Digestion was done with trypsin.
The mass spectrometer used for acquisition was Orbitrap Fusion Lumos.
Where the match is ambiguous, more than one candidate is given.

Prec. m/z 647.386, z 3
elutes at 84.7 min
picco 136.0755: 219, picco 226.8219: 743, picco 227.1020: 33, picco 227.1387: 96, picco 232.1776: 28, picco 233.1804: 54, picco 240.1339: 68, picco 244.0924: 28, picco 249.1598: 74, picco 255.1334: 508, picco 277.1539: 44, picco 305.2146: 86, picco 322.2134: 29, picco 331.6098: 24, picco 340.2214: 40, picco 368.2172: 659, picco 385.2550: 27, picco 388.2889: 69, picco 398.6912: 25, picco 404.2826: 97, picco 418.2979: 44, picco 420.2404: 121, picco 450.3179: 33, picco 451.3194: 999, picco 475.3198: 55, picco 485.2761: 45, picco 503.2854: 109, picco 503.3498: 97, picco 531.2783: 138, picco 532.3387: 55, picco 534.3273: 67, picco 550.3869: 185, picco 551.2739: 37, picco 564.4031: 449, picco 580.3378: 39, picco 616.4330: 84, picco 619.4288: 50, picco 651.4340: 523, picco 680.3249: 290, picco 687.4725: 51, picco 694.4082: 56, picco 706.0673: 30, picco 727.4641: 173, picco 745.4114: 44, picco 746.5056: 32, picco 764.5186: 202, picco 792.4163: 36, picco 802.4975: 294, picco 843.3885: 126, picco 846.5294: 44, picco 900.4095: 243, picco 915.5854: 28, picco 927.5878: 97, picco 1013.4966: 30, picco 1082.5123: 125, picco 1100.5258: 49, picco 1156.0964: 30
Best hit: [TMTpro]-VVLADINESMLK[TMTpro] [0.98]
PTMs: a TMTpro tag on the N-terminus and a TMTpro tag on K12; Formula: C74[13C]14H152N16[15N]4O25S; Monoisotopic mass: 1939.1309 Da; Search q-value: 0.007; Neutral mass: 1939.136 Da
Fragment assignments:
picco 136.0755: 219 <?>, picco 226.8219: 743 <?>, picco 227.1020: 33 <?>, picco 227.1387: 96 <?>, picco 232.1776: 28 <?>, picco 233.1804: 54 <?>, picco 240.1339: 68 <?>, picco 244.0924: 28 <?>, picco 249.1598: 74 <?>, picco 255.1334: 508 <?>, picco 277.1539: 44 <?>, picco 305.2146: 86 <tag ion>, picco 322.2134: 29 <?>, picco 331.6098: 24 <?>, picco 340.2214: 40 <?>, picco 368.2172: 659 <?>, picco 385.2550: 27 <?>, picco 388.2889: 69 <?>, picco 398.6912: 25 <?>, picco 404.2826: 97 <b_1>, picco 418.2979: 44 <?>, picco 420.2404: 121 <?>, picco 450.3179: 33 <?>, picco 451.3194: 999 <y_1>, picco 475.3198: 55 <?>, picco 485.2761: 45 <?>, picco 503.2854: 109 <?>, picco 503.3498: 97 <b_2>, picco 531.2783: 138 <?>, picco 532.3387: 55 <?>, picco 534.3273: 67 <?>, picco 550.3869: 185 <?>, picco 551.2739: 37 <?>, picco 564.4031: 449 <y_2>, picco 580.3378: 39 <?>, picco 616.4330: 84 <b_3>, picco 619.4288: 50 <?>, picco 651.4340: 523 <?>, picco 680.3249: 290 <?>, picco 687.4725: 51 <b_4>, picco 694.4082: 56 <?>, picco 706.0673: 30 <?>, picco 727.4641: 173 <?>, picco 745.4114: 44 <?>, picco 746.5056: 32 <?>, picco 764.5186: 202 <?>, picco 792.4163: 36 <?>, picco 802.4975: 294 <b_5>, picco 843.3885: 126 <?>, picco 846.5294: 44 <?>, picco 900.4095: 243 <?>, picco 915.5854: 28 <b_6>, picco 927.5878: 97 <?>, picco 1013.4966: 30 <?>, picco 1082.5123: 125 <?>, picco 1100.5258: 49 <?>, picco 1156.0964: 30 <?>